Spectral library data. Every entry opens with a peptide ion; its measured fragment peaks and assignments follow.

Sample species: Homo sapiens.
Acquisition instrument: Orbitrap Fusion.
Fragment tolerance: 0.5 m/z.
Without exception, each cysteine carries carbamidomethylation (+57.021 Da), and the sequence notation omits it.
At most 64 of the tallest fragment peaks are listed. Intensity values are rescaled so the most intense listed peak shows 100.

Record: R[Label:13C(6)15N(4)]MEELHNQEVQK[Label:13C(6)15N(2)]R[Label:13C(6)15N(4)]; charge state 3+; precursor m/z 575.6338
-----
• 669.32 : 100 <b5>
• 556.25 : 72 <b4>
• 469.31 : 64
• 569.80 : 62 <precursor-H2O(3+)>
• 919.43 : 62 <y7>
• 460.53 : 50 <y7(2+) or b7(2+)>
• 403.62 : 42 <b6(2+) or y6(2+)>
• 185.10 : 41 <y1>
• 677.42 : 40 <y5>
• 671.37 : 40
• 805.43 : 40 <y6>
• 548.44 : 35 <y4>
• 670.33 : 34 <b5 M+1>
• 902.44 : 32 <b7-H2O or y7-NH3>
• 806.39 : 32
• 920.45 : 30
• 389.70 : 30
• 528.45 : 28
• 560.76 : 27
• 570.43 : 25
• 557.34 : 24 <b4 M+1>
• 641.26 : 24
• 404.26 : 23
• 703.20 : 23
• 448.10 : 22
• 490.62 : 22
• 461.38 : 21
• 703.84 : 20
• 524.53 : 19
• 564.55 : 19
• 589.39 : 16 <b9(2+)>
• 427.20 : 15 <b3>
• 778.22 : 15
• 780.40 : 15
• 807.33 : 15
• 622.60 : 14
• 735.66 : 14
• 437.06 : 13
• 787.52 : 13
• 449.30 : 13 <y3>
• 555.21 : 13
• 788.47 : 13
• 580.86 : 13
• 668.27 : 12
• 520.17 : 12
• 394.32 : 12
• 558.18 : 12
• 251.23 : 11
• 921.43 : 11
• 525.52 : 10
• 678.36 : 10 <y5 M+1>
• 252.13 : 10
• 683.22 : 10
• 642.22 : 10
• 918.50 : 9
• 538.08 : 9
• 518.88 : 9
• 659.33 : 9
• 415.57 : 9
• 516.46 : 9
• 511.84 : 9
• 434.37 : 9
• 651.23 : 9
• 563.64 : 9
-----
Estimated confidence: 0.99

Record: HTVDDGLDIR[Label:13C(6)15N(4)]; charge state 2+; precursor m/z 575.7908
-----
• 298.22 : 100 <y2>
• 110.13 : 94
• 349.25 : 58
• 120.11 : 49
• 647.34 : 43
• 159.08 : 31
• 566.93 : 28 <precursor-H2O(2+)>
• 239.11 : 28 <b2>
• 252.18 : 25
• 185.14 : 24 <y1>
• 821.38 : 24
• 1013.43 : 22 <y9>
• 155.10 : 22
• 187.10 : 22
• 141.06 : 22
• 912.44 : 22 <y8>
• 583.33 : 20 <y5>
• 173.08 : 20
• 217.14 : 18
• 183.08 : 17
• 136.08 : 17
• 638.39 : 16
• 648.29 : 15
• 950.40 : 15
• 734.37 : 14
• 137.10 : 14
• 698.37 : 14 <y6>
• 1014.46 : 14 <y9 M+1>
• 175.09 : 14
• 913.41 : 13 <y8 M+1>
• 201.14 : 13
• 129.06 : 12
• 195.11 : 12
• 235.09 : 11
• 822.39 : 11
• 550.26 : 11 <b5-H2O>
• 211.12 : 10 <a2>
• 813.36 : 10 <y7>
• 297.39 : 10
• 835.31 : 10 <b8-H2O>
• 1023.46 : 10
• 324.25 : 10
• 299.15 : 10
• 130.06 : 10
• 853.33 : 9 <b8>
• 280.18 : 9 <y2-H2O>
• 398.21 : 9
• 166.08 : 9
• 283.11 : 9
• 350.26 : 9
• 249.15 : 9
• 927.35 : 8
• 215.10 : 8
• 403.19 : 8
• 263.13 : 8
• 993.39 : 8
• 312.15 : 8
• 1024.41 : 8
• 662.34 : 8
• 951.37 : 8
• 167.08 : 8
• 486.26 : 7
• 836.33 : 7
• 147.07 : 7
-----
Estimated confidence: 0.99